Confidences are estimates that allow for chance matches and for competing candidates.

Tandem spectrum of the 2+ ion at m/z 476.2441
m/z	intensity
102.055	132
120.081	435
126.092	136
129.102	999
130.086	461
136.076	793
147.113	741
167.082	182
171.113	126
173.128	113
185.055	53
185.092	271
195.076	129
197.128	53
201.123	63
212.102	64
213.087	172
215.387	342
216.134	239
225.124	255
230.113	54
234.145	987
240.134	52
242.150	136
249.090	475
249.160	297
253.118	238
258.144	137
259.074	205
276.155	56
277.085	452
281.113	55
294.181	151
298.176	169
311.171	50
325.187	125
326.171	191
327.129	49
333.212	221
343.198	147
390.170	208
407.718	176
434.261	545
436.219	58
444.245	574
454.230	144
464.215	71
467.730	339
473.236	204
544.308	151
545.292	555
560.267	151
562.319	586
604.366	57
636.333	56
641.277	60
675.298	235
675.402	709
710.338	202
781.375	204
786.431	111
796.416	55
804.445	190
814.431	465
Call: M[Oxidation]ELQTVSK
Est. probability: 0.99
Modifications: oxidation on M1
Precursor error: -0.7 ppm
Share of listed intensity explained: 63%
Bond coverage: 7 of 7
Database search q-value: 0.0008
Protein: Phosphate transporter (NAMH_0312, B9L7X7)
Location: 1-8
Observed mass: 950.474 Da
Order taken from the database: none
Fragment assignments: 102.055: E immonium, 129.102: y1-H2O, 130.086: y1-NH3, 147.113: y1, 173.128: TV-CO internal, 201.123: TV internal, 212.102: QT-H2O internal, 213.087: b2-CH4SO, 216.134: y2-H2O, 230.113: QT internal, 234.145: y2, 242.150: LQ internal, 249.090: a2, 259.074: b2-H2O, 277.085: b2, 325.187: LQT-H2O internal, 326.171: b3-CH4SO, 333.212: y3, 343.198: LQT internal, 390.170: b3, 434.261: y4, 444.245: prec-CH4SO^2, 454.230: b4-CH4SO, 467.730: prec-NH3^2, 544.308: y5-H2O, 545.292: y5-NH3, 562.319: y5, 675.402: y6, 786.431: y7-H2O, 804.445: y7

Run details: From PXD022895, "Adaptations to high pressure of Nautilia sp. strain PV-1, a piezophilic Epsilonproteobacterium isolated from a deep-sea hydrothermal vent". Sample from Nautilia sp. PV-1. Sample details: strain: PV-1; material: cells; genome: NZ_CP026530. The protein sample was treated with trypsin for digestion. The experiment used Q Exactive HF as its mass spectrometer.